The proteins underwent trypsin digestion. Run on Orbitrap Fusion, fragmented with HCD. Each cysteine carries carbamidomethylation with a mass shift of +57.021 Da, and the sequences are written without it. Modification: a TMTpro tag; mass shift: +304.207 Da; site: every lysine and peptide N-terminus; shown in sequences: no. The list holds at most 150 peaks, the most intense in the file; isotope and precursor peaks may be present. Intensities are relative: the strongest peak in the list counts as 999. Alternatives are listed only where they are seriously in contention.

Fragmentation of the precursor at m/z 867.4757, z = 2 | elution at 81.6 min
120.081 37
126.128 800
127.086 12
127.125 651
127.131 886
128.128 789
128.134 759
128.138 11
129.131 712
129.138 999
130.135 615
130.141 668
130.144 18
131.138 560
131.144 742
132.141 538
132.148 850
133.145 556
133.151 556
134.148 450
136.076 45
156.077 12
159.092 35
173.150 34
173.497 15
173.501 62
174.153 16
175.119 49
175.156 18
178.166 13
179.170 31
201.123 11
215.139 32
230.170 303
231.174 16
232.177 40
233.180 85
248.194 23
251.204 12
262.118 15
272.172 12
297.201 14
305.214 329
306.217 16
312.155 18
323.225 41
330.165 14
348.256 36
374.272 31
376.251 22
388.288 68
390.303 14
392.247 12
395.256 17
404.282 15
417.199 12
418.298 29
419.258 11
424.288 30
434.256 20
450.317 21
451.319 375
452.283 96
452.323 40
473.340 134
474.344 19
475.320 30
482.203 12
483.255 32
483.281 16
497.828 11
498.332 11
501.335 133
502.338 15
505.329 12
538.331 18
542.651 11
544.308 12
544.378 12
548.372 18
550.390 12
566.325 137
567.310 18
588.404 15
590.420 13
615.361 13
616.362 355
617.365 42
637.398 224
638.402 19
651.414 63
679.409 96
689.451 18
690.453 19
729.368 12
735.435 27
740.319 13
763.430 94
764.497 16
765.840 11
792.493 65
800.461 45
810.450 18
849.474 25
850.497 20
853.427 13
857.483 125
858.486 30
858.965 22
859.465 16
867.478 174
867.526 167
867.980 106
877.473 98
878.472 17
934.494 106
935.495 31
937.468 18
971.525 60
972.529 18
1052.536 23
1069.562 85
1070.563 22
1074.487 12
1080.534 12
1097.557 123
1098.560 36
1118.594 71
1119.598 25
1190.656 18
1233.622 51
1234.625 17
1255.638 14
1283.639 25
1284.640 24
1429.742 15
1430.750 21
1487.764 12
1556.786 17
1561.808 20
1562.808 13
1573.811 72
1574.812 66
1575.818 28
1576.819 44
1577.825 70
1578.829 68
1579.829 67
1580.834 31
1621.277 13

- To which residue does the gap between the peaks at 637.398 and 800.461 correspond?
  The gap equals 163.063 and corresponds to tyrosine (Y), which has a residue mass of 163.063.

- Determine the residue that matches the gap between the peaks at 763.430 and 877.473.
  A gap of 114.043 fits asparagine (N), residue mass 114.043.

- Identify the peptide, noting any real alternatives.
  #1 PVDFNGYWK - secure

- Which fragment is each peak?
  451.319 y1
637.398 y2
800.461 y3
857.483 y4
971.525 y5
1118.594 y6
1233.622 y7
501.335 b2
616.362 b3
763.430 b4
877.473 b5
934.494 b6
1097.557 b7
1283.639 b8
1080.534 b7-17
374.272 a1
473.340 a2
735.435 a4
849.474 a5
1069.562 a7
1255.638 a8
858.965 precursor-17(2+)
867.478 precursor(2+)
262.118 internal FN
482.203 internal FNGY
120.081 Imm-F
136.076 Imm-Y
159.092 Imm-W
305.214 intact tag
126.128 reporter
127.125 reporter
127.131 reporter
128.128 reporter
128.134 reporter
128.138 reporter
129.131 reporter
129.138 reporter
130.135 reporter
130.141 reporter
130.144 reporter
131.138 reporter
131.144 reporter
132.141 reporter
132.148 reporter
133.145 reporter
133.151 reporter
134.148 reporter
306.217 intact tag isotope
452.323 y1 isotope
474.344 a2 isotope
502.338 b2 isotope
617.365 b3 isotope
638.402 y2 isotope
858.486 y4 isotope
859.465 precursor-17(2+) isotope
867.980 precursor(2+) isotope
878.472 b5 isotope
935.495 b6 isotope
972.529 y5 isotope
1070.563 a7 isotope
1098.560 b7 isotope
1119.598 y6 isotope
1234.625 y7 isotope
1284.640 b8 isotope

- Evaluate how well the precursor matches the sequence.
  m/z (calc) = 867.4790; error = -3.8 ppm.

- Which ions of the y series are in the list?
  y1, y2, y3, y4, y5, y6 and y7.

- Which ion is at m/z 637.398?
  That's y2 at m/z 637.398, in other words the last 2 residues (WK), charge 1+.

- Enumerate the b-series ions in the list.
  b2, b3, b4, b5, b6, b7 and b8.